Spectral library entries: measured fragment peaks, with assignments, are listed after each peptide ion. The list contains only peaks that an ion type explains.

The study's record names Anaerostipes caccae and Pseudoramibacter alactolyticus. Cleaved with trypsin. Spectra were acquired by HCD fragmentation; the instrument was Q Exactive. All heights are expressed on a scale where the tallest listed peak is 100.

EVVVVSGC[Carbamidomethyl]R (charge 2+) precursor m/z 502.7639
72.08 96 imm(V)
84.04 4 imm(E-H2O)
102.06 7 a1
112.09 2 imm(R-NH3)
133.04 4 imm(C(cam))
158.09 4 y1-NH3
171.15 34 VV-CO internal
175.12 12 y1
187.11 1 VS internal
199.14 20 VV internal
201.12 79 a2
211.11 12 b2-H2O
229.12 63 b2
298.21 3 VVV internal
305.09 2 SGC[Carbamidomethyl] internal
310.18 23 b3-H2O
318.12 3 y2-NH3
328.19 22 b3
375.14 8 y3-NH3
392.17 18 y3
409.25 8 b4-H2O
427.26 7 b4
462.18 7 y4-NH3
479.20 71 y4
560.26 3 y5-H2O
561.24 4 y5-NH3
578.27 100 y5
660.31 3 y6-NH3
677.34 67 y6
776.41 54 y7
Chance of being right: 0.99

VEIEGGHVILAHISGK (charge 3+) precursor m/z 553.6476
129.10 17 y1-H2O
147.11 12 y1
157.13 16 LA-CO internal
185.13 26 LA internal
185.16 19 VI-CO internal
201.12 100 a2
204.13 17 y2
213.16 8 VI internal
215.14 20 EI-CO internal
229.12 89 b2
243.13 9 EI internal
252.11 9 GGH internal
291.17 47 y3
322.19 9 LAH internal
351.18 8 GGHV internal
381.15 11 EGGH internal
404.25 22 y4
435.27 9 ILAH internal
537.83 13 y10++
541.31 21 y5
557.33 24 y11-H2O++
594.85 37 y12++
612.35 20 y6
650.36 19 y13-H2O++
659.37 45 y13++
715.91 65 y14++
725.43 31 y7
771.42 14 y15-H2O++
771.92 15 y15-NH3++
780.43 24 y15++
838.52 53 y8
937.58 27 y9
1188.69 10 y12
Chance of being right: 0.99

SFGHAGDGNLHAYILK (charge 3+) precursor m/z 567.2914
120.08 20 imm(F)
129.10 54 y1-H2O
130.09 45 y1-NH3
136.08 7 imm(Y)
147.11 56 y1
167.09 17 GH-CO internal
195.09 30 GH internal
207.11 100 a2
209.10 17 HA internal
235.11 31 b2
260.20 31 y2
266.13 14 GHA internal
348.19 11 AYI internal
372.17 8 HAY internal
372.72 19 y6++
373.28 12 y3
401.19 24 a4
429.19 25 b4
470.25 11 y13+++
485.25 16 LHAY internal
489.26 24 y14+++
500.22 21 b5
514.80 12 y9++
536.34 15 y4
538.74 8 b11-NH3++
547.24 64 b11++
582.76 94 b12++
600.82 18 y11++
607.38 35 y5
636.35 26 y12++
664.29 68 b13++
672.28 8 b7
704.87 9 y13++
720.84 11 b14++
729.30 10 b8
733.38 10 y14++
733.88 12 y14++ M+1
744.45 39 y6
843.34 44 b9
857.53 8 y7
956.42 39 b10
1028.59 8 y9
1271.68 8 y12
Chance of being right: 0.99

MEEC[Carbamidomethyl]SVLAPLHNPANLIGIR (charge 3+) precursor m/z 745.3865
175.12 25 y1
233.10 43 a2
261.09 51 b2
345.22 13 y3
347.14 13 C[Carbamidomethyl]SV internal
390.13 28 b3
552.82 33 y10++
657.88 50 y12++
693.41 35 y13++
749.95 22 y14++
843.00 18 y16++
843.50 20 y16++ M+1
853.52 100 y8
923.02 18 y17++
967.57 83 y9
987.54 21 y18++
1104.63 35 y10
1314.76 91 y12
1385.79 21 y13
Chance of being right: 0.99

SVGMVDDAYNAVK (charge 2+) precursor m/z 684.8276
104.05 8 imm(M)
129.10 17 y1-H2O
130.09 10 y1-NH3
136.08 17 imm(Y)
147.11 9 y1
159.11 100 a2
161.07 7 GM-CO internal
187.11 23 b2
189.07 13 GM internal
244.13 47 b3
288.14 5 VGM internal
302.10 5 DDA internal
317.22 7 y3
349.15 6 AYN internal
375.17 7 b4
431.26 7 y4
594.32 6 y5
665.36 8 y6
780.38 11 y7
895.41 44 y8
994.48 39 y9
1125.52 5 y10
1182.55 46 y11
Chance of being right: 0.99

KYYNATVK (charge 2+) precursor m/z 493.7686
72.08 19 imm(V)
74.06 6 imm(T)
84.08 57 imm(K-NH3)
101.11 3 a1
129.10 100 y1-H2O
130.09 8 y1-NH3
136.08 6 imm(Y)
147.11 11 y1
201.12 2 y4-NH3++
228.17 4 y2-H2O
246.18 3 y2
292.16 2 b2
485.25 3 parent-NH3++
695.37 7 y6
858.44 9 y7
Chance of being right: 0.95